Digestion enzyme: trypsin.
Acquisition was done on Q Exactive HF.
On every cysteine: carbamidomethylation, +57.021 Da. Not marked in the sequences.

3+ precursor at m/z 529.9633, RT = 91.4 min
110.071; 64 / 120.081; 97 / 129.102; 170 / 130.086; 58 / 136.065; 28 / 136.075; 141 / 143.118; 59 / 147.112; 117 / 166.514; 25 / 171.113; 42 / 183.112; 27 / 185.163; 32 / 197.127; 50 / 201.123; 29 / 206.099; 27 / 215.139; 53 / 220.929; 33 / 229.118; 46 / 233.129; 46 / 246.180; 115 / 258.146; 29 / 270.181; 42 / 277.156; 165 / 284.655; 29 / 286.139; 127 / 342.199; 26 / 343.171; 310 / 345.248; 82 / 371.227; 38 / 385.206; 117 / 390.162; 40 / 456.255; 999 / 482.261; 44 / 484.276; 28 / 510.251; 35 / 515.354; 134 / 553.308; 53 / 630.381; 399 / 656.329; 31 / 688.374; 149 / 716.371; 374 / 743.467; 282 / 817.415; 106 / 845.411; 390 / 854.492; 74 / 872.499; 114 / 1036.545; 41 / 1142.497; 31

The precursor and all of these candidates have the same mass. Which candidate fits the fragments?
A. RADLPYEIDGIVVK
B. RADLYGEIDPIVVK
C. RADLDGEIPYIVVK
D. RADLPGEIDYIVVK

A, which is RADLPYEIDGIVVK. b and y ion matches: 13 for A, 5 for B, 5 for C and 7 for D.

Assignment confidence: confident, 99%
Assigned peaks: 456.26 [b(4)] | 630.38 [y(6)] | 845.41 [b(7)] | 716.37 [b(6)] | 343.17 [b(3)] | 743.47 [y(7)] | 129.10 [y(1)-H2O] | 277.16 [b(5)^2] | 688.37 [a(6)] | 136.08 [immonium Y] | 515.35 [y(5)] | 286.14 [IDG internal] | 385.21 [DGIV internal] | 147.11 [y(1)] | 246.18 [y(2)] | 872.50 [y(8)] | 817.42 [a(7)] | 345.25 [y(3)] | 854.49 [y(8)-H2O] | 143.12 [GI-CO internal] | 130.09 [y(1)-NH3] | 553.31 [b(5)] | 229.12 [DL internal] | 171.11 [GI internal] | 270.18 [GIV internal] | 390.16 [PYE internal] | 201.12 [DL-CO internal]